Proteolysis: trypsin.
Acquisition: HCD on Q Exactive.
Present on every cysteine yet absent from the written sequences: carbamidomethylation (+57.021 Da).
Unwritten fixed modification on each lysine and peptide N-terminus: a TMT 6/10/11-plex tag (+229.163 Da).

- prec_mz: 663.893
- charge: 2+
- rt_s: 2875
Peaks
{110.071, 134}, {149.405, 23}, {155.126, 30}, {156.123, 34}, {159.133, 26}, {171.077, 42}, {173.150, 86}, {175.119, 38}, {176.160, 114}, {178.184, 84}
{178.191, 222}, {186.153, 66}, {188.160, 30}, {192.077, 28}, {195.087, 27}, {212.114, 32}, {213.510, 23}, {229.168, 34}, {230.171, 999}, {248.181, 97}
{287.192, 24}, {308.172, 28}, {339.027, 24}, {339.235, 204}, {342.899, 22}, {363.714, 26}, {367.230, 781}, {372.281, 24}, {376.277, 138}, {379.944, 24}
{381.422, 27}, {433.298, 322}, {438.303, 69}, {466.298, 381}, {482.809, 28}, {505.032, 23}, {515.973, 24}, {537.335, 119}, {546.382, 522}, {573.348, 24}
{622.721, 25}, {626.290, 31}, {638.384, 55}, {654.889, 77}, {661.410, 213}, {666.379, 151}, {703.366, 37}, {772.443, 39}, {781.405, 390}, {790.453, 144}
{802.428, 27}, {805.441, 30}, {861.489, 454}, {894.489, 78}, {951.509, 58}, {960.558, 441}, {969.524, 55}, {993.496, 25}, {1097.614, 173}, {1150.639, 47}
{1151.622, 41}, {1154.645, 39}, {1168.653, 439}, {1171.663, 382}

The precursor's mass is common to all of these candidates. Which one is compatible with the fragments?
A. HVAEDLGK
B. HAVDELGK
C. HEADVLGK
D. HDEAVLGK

HVAEDLGK (A). Matching b and y ions: 14 for A, 10 for B, 8 for C and 8 for D.

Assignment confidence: 0.99
Interpreted peaks: 110.071: imm. H, 230.171: tag ion, 339.235: a1, 367.230: b1, 376.277: y1, 433.298: y2, 438.303: a2, 466.298: b2, 537.335: b3, 546.382: y3, 638.384: a4, 654.889: p-H2O++, 661.410: y4, 666.379: b4, 772.443: y5-H2O, 781.405: b5, 790.453: y5, 861.489: y6, 894.489: b6, 951.509: b7, 960.558: y7